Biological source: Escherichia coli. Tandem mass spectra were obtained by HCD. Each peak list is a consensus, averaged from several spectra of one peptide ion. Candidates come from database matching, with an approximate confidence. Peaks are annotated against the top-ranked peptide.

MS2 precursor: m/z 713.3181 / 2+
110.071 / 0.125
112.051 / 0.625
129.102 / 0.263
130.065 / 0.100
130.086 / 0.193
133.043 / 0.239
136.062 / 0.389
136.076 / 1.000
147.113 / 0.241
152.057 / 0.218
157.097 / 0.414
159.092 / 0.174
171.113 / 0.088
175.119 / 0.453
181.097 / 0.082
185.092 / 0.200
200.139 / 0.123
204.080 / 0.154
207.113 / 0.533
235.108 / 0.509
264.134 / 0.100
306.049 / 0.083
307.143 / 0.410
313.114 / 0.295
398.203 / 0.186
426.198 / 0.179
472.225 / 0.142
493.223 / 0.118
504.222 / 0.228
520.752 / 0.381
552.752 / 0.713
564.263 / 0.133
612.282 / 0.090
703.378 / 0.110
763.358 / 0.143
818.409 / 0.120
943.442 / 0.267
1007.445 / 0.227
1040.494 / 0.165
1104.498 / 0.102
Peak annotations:
147.11 y1 +K
307.14 y2 +C(cam)
493.22 y3 +W
564.26 y4 +A
763.36 y6 +AQ
1007.45 y8 +PM(ox)
504.22 y8++
1104.50 y9 +P
552.75 y9++
235.11 b2 +YA
129.10 y1-H2O
130.09 y1-NH3
943.44 y8-CH4SO
472.23 y8-CH4SO++
1040.49 y9-CH4SO
520.75 y9-CH4SO++
207.11 a2
157.10 SP-CO internal
185.09 SP internal
612.28 PPM(ox)AQA internal
133.04 immonium C(cam)
136.08 immonium Y
159.09 immonium W
Proposed sequence: YASPPM(ox)AQAWC(cam)K
Match confidence: secure, 99%
Other candidates: n/a
Modified residues: oxidation on M6 and carbamidomethylation on C11
Formula: C63H92N16O18S2
Calculated mass: 1424.6217 Da
Residues the ladder does not order: Y1-A2, P5-M6, A7-Q8